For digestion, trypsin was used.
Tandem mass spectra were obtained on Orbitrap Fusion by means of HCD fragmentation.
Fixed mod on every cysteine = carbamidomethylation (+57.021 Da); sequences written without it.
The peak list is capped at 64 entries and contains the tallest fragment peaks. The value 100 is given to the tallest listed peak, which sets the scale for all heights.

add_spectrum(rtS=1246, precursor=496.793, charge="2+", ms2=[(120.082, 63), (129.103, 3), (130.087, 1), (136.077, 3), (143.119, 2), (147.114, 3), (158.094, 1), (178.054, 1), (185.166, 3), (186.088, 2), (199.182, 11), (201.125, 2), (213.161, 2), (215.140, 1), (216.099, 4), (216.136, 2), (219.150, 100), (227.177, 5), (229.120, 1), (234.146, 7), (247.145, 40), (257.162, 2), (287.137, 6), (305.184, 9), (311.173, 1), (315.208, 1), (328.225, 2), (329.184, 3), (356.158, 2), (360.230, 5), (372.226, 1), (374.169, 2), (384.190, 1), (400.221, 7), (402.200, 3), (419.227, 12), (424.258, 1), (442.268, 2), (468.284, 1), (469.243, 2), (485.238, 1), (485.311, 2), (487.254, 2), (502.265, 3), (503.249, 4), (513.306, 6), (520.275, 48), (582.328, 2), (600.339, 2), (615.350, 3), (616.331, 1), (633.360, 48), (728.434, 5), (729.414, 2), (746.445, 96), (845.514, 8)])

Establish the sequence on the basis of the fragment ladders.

Precursor m/z 496.793 at 2+ works out to 991.571 Da neutral mass.

y series from the C-terminal end, starting value H2O + H+ (19.018):
y1 147.114: +128.096 = K
y2 234.146: +87.032 = S
y3 305.184: +71.038 = A
y4 419.227: +114.043 = N
y5 520.275: +101.048 = T
y6 633.360: +113.085 = L/I
y7 746.445: +113.085 = L/I
y8 845.514: +99.069 = V
Step from the last y ion to MH+: 147.06 = F

b series, N-terminal end first, starting from the mass of a proton (1.007):
b2 247.145: +246.138 = maybe F + V; order not shown
b3 360.230: +113.085 = L/I

FVIITNASK, calculated mass 991.570 Da, is the peptide that was matched. The steps do not tell L from I, so the letters chosen there are not shown by the ladders.

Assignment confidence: very high
What each peak is:
- y1, 147.114
- y2, 234.146
- y3, 305.184
- y4, 419.227
- y5, 520.275
- y6, 633.360
- y7, 746.445
- y8, 845.514
- b2, 247.145
- b3, 360.230
- y1-H2O, 129.103
- y1-NH3, 130.087
- y2-H2O, 216.136
- y4-NH3, 402.200
- y5-H2O, 502.265
- y5-NH3, 503.249
- y6-H2O, 615.350
- y6-NH3, 616.331
- y7-H2O, 728.434
- y7-NH3, 729.414
- a2, 219.150
- internal-NA-CO, 158.094
- internal-VI-CO, 185.166
- internal-NA, 186.088
- internal-II-CO, 199.182
- internal-VI, 213.161
- internal-IT, 215.140
- internal-TN, 216.099
- internal-II, 227.177
- internal-TNA, 287.137
- internal-ITN-H2O, 311.173
- internal-IIT, 328.225
- internal-ITN, 329.184
- internal-TNAS, 374.169
- internal-ITNA, 400.221
- internal-IITN, 442.268
- imm(F), 120.082